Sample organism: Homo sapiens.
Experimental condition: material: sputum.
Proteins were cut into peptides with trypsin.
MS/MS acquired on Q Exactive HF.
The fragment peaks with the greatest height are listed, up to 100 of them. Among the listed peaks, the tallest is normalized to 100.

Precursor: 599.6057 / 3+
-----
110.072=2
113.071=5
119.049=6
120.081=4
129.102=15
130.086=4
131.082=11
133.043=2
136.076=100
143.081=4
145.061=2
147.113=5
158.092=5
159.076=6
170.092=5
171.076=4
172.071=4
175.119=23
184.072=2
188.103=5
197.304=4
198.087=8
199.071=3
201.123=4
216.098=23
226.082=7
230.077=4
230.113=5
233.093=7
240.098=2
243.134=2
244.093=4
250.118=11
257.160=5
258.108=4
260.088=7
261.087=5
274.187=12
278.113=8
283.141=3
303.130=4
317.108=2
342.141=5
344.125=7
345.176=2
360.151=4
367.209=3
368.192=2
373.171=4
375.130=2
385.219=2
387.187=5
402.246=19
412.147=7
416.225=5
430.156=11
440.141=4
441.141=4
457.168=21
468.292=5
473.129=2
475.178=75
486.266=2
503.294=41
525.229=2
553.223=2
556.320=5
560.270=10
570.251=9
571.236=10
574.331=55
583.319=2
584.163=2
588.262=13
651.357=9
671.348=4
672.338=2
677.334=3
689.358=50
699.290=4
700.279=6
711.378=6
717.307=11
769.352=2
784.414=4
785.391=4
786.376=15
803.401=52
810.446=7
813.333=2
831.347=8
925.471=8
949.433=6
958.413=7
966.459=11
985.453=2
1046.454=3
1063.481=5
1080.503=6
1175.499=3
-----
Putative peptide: [Carbamidomethyl]-TGSGDIENYNDATQVR
Assignment confidence: 90%
Elemental formula: C72H113N23O31 | Mass error: -1.1 ppm | Share of listed intensity explained: 75% | Cleavages seen: 15 of 15
Matched peaks:
* 131.082 = a1
* 136.076 = imm. Y
* 145.061 = internal GS
* 158.092 = y1-NH3
* 159.076 = b1
* 175.119 = y1
* 188.103 = a2
* 198.087 = b2-H2O
* 216.098 = b2
* 226.082 = internal EN-H2O
* 230.077 = internal ND
* 230.113 = internal TQ
* 243.134 = internal IE
* 244.093 = internal EN
* 250.118 = internal NY-CO
* 257.160 = y2-NH3
* 260.088 = internal SGD
* 274.187 = y2
* 278.113 = internal NY
* 303.130 = b3
* 317.108 = internal GSGD
* 342.141 = b4-H2O
* 360.151 = b4
* 373.171 = internal SGDI
* 385.219 = y3-NH3
* 402.246 = y3
* 457.168 = b5-H2O
* 475.178 = b5
* 486.266 = y4-NH3
* 503.294 = y4
* 556.320 = y5-H2O
* 560.270 = a6
* 570.251 = b6-H2O
* 574.331 = y5
* 588.262 = b6
* 671.348 = y6-H2O
* 689.358 = y6
* 699.290 = b7-H2O
* 717.307 = b7
* 785.391 = y7-H2O
* 786.376 = y7-NH3
* 803.401 = y7
* 813.333 = b8-H2O
* 831.347 = b8
* 949.433 = y8-NH3
* 966.459 = y8
* 1063.481 = y9-NH3
* 1080.503 = y9